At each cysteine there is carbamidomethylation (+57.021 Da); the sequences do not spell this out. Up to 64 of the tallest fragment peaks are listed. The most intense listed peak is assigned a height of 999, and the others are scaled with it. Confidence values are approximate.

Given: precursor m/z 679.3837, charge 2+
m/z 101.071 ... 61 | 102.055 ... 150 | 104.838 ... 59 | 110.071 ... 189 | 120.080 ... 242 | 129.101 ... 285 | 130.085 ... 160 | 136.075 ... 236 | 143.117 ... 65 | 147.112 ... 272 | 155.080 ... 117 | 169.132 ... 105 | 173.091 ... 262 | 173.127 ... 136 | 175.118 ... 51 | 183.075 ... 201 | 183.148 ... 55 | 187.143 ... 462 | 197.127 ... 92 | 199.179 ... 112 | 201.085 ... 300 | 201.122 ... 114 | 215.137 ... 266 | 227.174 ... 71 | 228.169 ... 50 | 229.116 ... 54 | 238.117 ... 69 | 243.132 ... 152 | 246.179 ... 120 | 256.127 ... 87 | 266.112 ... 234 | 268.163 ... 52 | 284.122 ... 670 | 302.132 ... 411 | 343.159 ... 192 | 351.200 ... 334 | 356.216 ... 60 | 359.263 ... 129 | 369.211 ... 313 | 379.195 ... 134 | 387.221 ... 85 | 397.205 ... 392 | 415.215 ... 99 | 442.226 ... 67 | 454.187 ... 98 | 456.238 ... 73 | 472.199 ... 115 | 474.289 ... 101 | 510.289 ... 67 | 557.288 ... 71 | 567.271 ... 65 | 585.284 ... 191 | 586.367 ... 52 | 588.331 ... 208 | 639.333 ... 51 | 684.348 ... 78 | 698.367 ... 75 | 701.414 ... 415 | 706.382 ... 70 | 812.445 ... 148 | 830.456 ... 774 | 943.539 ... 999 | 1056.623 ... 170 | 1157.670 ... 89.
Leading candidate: unknown
Measured neutral mass: 1356.753 Da

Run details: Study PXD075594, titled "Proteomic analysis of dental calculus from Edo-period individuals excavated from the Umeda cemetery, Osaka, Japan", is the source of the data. Recorded for this sample: organism: Homo sapiens; material: dental calculus (archaeological). Enzyme used for proteolysis: trypsin. MS2 spectra: HCD, acquired on Q Exactive Plus.